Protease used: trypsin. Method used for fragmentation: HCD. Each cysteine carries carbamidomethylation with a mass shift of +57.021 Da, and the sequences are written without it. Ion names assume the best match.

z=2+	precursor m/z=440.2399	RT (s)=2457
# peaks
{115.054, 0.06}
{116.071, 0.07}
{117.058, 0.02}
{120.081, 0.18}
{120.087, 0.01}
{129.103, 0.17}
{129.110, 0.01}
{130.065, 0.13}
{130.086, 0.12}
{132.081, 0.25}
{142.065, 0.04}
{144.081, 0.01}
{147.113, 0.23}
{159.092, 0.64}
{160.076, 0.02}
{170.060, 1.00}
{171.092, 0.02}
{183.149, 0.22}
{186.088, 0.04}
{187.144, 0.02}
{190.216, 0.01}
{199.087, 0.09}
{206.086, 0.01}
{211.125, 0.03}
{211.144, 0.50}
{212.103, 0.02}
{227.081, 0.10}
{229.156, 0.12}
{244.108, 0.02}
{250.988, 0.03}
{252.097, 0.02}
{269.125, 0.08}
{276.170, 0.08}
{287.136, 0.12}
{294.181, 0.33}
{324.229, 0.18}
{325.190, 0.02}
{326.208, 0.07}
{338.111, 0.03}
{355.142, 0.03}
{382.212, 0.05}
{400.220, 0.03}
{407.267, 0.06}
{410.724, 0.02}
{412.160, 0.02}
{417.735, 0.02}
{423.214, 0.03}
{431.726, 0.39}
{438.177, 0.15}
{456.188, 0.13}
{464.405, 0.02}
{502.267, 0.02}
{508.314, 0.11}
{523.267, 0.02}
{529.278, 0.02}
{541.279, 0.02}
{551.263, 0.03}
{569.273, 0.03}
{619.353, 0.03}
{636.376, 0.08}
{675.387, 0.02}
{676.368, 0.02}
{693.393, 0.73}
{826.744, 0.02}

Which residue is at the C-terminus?
K = lysine.

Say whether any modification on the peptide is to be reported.
No modification to report.

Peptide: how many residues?
The peptide is 7 residues long.

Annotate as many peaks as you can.
imm. F at 120.081, y1-H2O at 129.103, y1-NH3 at 130.086, y1 at 147.113, imm. W at 159.092, int. GQ at 186.088, b2 at 244.108, int. GQT-H2O at 269.125, y2-H2O at 276.170, int. GQT at 287.136, y2 at 294.181, b3-NH3 at 355.142, int. GQTI at 400.220, y3 at 407.267, prec-NH3++ at 431.726, b4-NH3 at 456.188, y4 at 508.314, b5-NH3 at 569.273, y5 at 636.376, y6-H2O at 675.387, y6-NH3 at 676.368, y6 at 693.393

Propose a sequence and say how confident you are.
WGQTIFK (0.99)